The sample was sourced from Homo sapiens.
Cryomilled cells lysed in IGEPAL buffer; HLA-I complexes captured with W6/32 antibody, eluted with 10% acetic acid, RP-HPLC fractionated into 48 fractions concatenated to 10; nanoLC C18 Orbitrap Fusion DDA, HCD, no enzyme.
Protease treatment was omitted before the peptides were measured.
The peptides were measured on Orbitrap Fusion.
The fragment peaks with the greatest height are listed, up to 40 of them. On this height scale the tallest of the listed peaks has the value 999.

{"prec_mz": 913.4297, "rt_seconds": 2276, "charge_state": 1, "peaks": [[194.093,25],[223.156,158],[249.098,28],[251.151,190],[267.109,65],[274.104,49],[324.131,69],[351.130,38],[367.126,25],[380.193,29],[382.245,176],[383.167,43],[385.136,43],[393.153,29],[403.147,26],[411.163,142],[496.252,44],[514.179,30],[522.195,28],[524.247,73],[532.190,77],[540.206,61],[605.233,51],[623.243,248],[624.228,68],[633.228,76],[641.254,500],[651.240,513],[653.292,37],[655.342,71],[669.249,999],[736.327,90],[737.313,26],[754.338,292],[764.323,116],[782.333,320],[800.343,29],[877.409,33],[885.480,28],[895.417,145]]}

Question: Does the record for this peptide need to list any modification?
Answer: Nope.

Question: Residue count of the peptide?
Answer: 8 residues in total.

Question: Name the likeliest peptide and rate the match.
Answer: EESGEHII
Probability correct: 0.99

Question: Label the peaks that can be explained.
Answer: b6 669.249, b6-H2O 651.240, a6 641.254, b7 782.333, a7 754.338, internal-HI 251.151, y3 382.245, internal-HI-CO 223.156, precursor-H2O 895.417, internal-SGEH 411.163, b7-H2O 764.323, b5 532.190, y6 655.342, internal-GEH 324.131, internal-EH 267.109, internal-ESG 274.104, b4-H2O 385.136, b5-H2O 514.179, internal-EHI 380.193, internal-EH-H2O 249.098, b4 403.147